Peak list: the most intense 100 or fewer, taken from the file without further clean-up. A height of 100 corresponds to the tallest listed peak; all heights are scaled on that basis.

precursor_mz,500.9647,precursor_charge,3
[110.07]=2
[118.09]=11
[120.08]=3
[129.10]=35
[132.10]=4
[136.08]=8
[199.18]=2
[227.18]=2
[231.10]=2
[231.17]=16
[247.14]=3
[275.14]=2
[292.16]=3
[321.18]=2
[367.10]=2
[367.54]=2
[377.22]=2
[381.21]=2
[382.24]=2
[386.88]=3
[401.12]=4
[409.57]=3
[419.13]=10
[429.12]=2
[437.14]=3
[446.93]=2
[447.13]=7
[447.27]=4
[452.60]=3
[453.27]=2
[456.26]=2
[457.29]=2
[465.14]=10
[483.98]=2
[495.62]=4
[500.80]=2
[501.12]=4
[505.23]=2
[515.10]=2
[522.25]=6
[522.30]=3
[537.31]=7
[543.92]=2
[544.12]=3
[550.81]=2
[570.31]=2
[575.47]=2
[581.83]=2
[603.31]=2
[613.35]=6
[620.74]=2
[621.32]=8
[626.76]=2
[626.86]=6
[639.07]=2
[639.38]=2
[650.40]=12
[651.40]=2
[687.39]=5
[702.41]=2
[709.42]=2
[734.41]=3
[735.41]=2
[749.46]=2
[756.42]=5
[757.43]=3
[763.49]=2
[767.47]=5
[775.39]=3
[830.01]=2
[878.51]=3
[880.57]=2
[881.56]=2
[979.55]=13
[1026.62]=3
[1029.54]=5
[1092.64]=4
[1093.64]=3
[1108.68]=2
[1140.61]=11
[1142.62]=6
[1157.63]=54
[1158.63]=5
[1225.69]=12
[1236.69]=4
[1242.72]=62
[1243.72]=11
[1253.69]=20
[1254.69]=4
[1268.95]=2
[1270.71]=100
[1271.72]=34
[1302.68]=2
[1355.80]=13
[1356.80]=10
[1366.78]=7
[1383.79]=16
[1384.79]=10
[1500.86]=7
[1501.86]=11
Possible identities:
1. KYTEVLKTHGLLV, 99%
Modifications: none
Chemical formula: C70H117N17O19
Matched intensity: 61%
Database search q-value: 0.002
Organism: Homo sapiens
Measured neutral mass: 1499.872 Da
Order not fixed by the main ion series: K1-Y2, T3-E4, T8-H9
Identified fragments:
immonium H: 110.07
y1: 118.09
immonium Y: 136.08
int(LL-28): 199.18
int(LL): 227.18
int(TE): 231.10
y2: 231.17
b2-17: 275.14
b2: 292.16
b4-17: 505.23
b4: 522.25
b9^2: 550.81
b10-18^2: 570.31
b5-18: 603.31
b5: 621.32
b11-18^2: 626.86
y6: 639.38
b6: 734.41
b6 isotope: 735.41
y7-18: 749.46
y7: 767.47
b10-17: 1140.61
b10: 1157.63
b10 isotope: 1158.63
a11: 1242.72
a11 isotope: 1243.72
b11-17: 1253.69
b11-17 isotope: 1254.69
b11: 1270.71
b11 isotope: 1271.72
a12: 1355.80
a12 isotope: 1356.80
b12: 1383.79
b12 isotope: 1384.79

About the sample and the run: Sampled organism(s): Homo sapiens. No protease was used to prepare these peptides. MS/MS acquired on Orbitrap Fusion Lumos.